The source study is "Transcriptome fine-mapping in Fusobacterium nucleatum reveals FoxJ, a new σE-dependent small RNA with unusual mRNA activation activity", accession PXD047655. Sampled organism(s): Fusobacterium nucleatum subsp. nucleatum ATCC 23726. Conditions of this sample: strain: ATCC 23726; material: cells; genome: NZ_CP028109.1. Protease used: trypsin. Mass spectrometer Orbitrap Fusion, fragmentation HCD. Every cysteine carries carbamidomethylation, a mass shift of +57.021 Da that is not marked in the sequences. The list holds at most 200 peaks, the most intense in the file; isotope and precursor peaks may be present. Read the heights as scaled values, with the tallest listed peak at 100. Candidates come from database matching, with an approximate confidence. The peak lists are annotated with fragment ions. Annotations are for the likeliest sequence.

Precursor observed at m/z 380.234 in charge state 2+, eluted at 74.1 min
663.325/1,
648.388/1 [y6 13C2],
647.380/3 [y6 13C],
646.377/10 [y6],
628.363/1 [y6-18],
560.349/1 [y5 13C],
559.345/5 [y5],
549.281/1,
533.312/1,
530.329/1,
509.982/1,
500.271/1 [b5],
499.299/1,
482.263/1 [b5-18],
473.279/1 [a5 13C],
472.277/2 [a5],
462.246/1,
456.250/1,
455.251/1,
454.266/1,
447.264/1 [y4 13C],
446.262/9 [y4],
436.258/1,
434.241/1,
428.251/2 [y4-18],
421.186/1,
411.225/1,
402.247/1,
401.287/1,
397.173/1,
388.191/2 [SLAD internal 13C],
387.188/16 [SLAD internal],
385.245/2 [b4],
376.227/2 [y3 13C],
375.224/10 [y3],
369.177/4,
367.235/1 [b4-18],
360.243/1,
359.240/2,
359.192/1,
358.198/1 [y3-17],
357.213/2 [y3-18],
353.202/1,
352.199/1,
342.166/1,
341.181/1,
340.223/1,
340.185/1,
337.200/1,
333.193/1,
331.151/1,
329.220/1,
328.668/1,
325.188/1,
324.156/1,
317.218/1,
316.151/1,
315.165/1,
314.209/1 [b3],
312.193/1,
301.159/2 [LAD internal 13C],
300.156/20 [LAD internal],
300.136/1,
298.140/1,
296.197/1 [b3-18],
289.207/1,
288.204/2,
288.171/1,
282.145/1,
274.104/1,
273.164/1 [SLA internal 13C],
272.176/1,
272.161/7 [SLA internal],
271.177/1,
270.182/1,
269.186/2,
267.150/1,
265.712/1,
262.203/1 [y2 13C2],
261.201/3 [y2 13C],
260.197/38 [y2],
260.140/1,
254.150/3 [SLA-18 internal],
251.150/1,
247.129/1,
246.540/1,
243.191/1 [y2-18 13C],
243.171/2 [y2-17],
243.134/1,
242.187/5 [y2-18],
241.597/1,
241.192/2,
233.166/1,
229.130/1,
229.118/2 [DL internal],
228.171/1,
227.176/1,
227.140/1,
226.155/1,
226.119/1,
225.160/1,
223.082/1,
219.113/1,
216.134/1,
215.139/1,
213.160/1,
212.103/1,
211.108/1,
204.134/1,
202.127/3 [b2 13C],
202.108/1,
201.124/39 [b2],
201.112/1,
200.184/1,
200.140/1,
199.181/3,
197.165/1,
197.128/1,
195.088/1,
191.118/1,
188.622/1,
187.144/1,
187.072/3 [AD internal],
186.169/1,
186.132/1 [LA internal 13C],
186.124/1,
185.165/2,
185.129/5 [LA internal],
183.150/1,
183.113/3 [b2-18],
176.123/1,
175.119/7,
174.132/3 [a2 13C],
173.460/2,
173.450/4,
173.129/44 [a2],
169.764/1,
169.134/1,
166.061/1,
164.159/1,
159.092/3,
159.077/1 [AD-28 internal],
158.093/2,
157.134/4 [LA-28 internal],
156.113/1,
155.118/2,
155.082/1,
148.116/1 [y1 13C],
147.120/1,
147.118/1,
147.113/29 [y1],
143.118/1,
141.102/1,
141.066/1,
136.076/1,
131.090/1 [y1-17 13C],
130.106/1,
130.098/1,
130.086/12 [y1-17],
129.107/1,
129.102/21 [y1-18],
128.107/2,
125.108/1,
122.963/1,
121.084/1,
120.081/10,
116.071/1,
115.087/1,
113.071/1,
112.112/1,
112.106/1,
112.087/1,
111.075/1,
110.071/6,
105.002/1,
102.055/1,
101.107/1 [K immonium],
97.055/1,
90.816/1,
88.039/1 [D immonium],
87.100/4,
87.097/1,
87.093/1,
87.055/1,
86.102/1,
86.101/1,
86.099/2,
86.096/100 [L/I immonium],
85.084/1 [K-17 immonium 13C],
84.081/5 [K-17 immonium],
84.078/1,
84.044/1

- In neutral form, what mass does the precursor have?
  758.453 Da, from (m/z − 1.00728) × 2.

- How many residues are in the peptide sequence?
  7 amino acid residues.

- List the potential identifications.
  ISLADLK
Confidence in the match: 99%

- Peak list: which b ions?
  b2, b3, b4 and b5.

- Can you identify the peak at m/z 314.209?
  At m/z 314.209: b3, corresponding to the first 3 residues (ISL), charge 1+.

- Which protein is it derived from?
  DNA repair protein RecN (recN, D5RDZ1), residues 116 to 122.